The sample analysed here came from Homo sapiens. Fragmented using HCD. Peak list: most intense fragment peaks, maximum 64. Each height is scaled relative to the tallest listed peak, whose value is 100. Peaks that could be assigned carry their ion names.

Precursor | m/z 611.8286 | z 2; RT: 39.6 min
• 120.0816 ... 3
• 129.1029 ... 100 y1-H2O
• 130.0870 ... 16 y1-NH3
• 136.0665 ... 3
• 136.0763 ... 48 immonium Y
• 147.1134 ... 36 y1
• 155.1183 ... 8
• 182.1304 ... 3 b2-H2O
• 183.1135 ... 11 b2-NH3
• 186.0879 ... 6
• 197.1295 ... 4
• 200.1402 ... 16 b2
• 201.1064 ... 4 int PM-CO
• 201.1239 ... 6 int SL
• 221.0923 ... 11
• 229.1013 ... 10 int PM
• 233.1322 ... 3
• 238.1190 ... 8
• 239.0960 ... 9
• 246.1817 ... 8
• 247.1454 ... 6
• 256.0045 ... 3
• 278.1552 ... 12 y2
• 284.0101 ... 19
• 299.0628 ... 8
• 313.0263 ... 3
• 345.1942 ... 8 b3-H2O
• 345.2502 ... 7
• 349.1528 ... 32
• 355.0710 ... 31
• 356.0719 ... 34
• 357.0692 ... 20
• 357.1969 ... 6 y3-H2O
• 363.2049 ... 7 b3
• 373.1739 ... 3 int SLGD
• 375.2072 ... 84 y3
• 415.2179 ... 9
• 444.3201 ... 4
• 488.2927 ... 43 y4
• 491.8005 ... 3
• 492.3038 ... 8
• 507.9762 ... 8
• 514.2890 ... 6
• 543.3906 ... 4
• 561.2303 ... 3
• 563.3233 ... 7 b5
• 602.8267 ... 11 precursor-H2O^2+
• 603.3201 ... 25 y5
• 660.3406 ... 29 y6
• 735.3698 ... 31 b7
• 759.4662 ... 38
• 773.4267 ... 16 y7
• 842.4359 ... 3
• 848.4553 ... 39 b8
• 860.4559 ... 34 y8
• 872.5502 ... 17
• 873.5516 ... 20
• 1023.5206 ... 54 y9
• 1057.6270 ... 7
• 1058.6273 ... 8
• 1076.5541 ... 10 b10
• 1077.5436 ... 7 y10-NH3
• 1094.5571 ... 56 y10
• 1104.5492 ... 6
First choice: KAYSLGDLPMK
Match confidence: 99%
Mods: none; Calculated monoisotopic mass: 1221.6427 Da; Protein's organism: Homo sapiens